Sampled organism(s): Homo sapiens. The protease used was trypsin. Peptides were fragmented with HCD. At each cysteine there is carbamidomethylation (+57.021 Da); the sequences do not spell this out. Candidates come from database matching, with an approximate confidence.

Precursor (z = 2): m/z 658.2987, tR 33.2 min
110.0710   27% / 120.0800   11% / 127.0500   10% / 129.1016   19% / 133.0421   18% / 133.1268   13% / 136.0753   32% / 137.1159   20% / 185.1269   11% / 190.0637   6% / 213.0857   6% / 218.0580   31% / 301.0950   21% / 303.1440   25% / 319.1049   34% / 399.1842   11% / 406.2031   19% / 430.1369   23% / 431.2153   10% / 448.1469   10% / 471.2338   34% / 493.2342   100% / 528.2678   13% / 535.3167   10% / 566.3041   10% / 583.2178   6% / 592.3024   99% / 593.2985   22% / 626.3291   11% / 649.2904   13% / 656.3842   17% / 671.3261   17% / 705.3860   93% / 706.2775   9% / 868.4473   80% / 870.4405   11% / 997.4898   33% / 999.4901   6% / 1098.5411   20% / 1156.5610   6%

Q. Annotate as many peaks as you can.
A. a1 at 133.0421; Y immonium at 136.0753; a2 at 190.0637; b2 at 218.0580; b3-H2O at 301.0950; b3 at 319.1049; y4 at 406.2031; b4-H2O at 430.1369; b4 at 448.1469; y5 at 493.2342; y6 at 592.3024; precursor-H2O^2 at 649.2904; y7 at 705.3860; b6-H2O at 706.2775; y8 at 868.4473; y9 at 997.4898; y10 at 1098.5411

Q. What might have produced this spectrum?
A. CGTEYLVSSSGR (very high)

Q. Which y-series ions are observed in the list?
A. y4, y5, y6, y7, y8, y9 and y10.

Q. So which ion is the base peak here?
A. At m/z 493.2342: y5, corresponding to the last 5 residues (SSSGR), charge 1+.